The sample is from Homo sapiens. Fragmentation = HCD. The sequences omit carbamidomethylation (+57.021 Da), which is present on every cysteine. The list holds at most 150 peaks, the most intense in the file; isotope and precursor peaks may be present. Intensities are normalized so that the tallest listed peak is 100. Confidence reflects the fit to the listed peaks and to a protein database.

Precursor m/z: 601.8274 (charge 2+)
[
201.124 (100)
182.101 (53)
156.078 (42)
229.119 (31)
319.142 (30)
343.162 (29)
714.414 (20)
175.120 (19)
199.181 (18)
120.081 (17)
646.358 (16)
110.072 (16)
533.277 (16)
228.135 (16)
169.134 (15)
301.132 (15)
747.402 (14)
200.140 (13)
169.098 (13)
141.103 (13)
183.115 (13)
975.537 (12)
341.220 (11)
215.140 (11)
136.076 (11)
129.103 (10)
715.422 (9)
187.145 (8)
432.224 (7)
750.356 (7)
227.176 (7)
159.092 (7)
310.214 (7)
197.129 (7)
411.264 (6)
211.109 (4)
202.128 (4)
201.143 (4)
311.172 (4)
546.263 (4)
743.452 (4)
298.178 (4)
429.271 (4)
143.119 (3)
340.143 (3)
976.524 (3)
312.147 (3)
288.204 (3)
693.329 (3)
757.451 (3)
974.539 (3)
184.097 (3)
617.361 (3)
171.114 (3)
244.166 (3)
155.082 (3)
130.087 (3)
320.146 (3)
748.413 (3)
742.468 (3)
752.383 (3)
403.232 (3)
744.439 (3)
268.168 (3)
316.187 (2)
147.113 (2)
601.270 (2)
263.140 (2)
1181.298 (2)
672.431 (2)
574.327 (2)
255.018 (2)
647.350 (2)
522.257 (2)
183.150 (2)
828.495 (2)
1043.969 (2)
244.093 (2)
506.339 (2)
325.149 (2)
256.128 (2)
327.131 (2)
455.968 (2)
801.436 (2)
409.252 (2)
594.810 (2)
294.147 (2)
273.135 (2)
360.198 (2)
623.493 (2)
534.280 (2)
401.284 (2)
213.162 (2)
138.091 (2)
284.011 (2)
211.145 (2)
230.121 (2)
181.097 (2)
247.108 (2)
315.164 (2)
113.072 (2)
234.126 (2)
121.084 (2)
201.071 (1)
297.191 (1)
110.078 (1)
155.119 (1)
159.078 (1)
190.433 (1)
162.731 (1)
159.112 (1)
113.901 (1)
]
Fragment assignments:
m/z 156.08: y1
m/z 319.14: y2
m/z 432.22: y3
m/z 533.28: y4
m/z 646.36: y5
m/z 747.40: y6
m/z 974.54: y8
m/z 229.12: b2
m/z 343.16: b3
m/z 301.13: y2-H2O
m/z 211.11: b2-H2O
m/z 325.15: b3-H2O
m/z 201.12: a2
m/z 315.16: a3
m/z 187.15: int LT-CO
m/z 197.13: int LT-H2O
m/z 200.14: int LN-CO
m/z 215.14: int LT
m/z 228.14: int LN
m/z 298.18: int TIT-H2O
m/z 316.19: int TIT
m/z 341.22: int LNL
m/z 429.27: int LTIT
m/z 110.07: imm(H)
m/z 136.08: imm(Y)
m/z 201.14: int LN-CO isotope
m/z 202.13: a2 isotope
m/z 230.12: b2 isotope
m/z 320.15: y2 isotope
m/z 534.28: y4 isotope
Proposed sequence: DLNLTITLYH
Conf.: 99%
PTMs: none; Calculated monoisotopic mass: 1201.6343 Da; Error: +5.0 ppm; Explained intensity: 52%; From protein: Small RNA 2'-O-methyltransferase (HENMT1, Q5T8I9); Organism: Homo sapiens; Neutral mass: 1201.640 Da